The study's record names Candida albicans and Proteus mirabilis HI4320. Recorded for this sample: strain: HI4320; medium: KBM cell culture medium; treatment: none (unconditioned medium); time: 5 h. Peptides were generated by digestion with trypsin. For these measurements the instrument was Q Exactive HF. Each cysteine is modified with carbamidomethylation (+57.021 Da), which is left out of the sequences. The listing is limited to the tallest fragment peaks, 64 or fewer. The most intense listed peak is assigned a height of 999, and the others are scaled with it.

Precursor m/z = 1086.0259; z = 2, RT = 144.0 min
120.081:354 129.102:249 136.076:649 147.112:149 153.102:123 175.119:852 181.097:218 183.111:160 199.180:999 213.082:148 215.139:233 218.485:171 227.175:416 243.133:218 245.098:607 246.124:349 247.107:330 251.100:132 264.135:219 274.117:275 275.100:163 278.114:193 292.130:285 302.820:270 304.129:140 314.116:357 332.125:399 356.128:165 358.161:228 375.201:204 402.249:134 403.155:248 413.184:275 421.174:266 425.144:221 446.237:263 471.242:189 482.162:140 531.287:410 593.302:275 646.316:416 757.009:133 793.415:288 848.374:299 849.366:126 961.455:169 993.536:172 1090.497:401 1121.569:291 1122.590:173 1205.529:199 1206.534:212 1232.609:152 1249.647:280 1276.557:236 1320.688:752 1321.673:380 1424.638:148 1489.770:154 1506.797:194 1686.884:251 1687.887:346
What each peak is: y1 = 175.12 | y3 = 375.20 | y4 = 446.24 | y5 = 593.30 | y7 = 793.42 | y9 = 993.54 | y11 = 1249.65 | y12 = 1320.69 | y14 = 1506.80 | b2 = 292.13 | b3 = 421.17 | y11-NH3 = 1232.61 | y14-NH3 = 1489.77 | y16-CH4SO = 1686.88 | b2-H2O = 274.12 | b2-NH3 = 275.10 | b3-H2O = 403.16 | a2 = 264.14 | internal PM[Oxidation]S-H2O = 314.12 | internal PM[Oxidation]S = 332.13 | imm. F = 120.08 | imm. Y = 136.08 | y16-CH4SO iso1 = 1687.89
First choice: QYEPM[Oxidation]SVAQQSLSLFAAER 0.99
PTMs: oxidation on M5
Precursor mass error: +0.4 ppm
Intensity explained: 42%
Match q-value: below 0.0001
Protein: ATP synthase subunit alpha (atpA, B4F0E5)
Location: 435-453
Observed mass: 2170.037 Da
Stretches of unproven order: Q1-Y2, P4-M5, S6-V7, S11-L12, S13-L14, A17-E18
Likely interfering peptide: LIEDYNFADEISDDELNR (2+, m/z 1085.99): b2 = 227.18 | y3 = 402.25 | b4 = 471.24 | y4 = 531.29 | y5 = 646.32 | y7 = 848.37 | y8 = 961.46 | y9 = 1090.50 | y10 = 1205.53 | y11 = 1276.56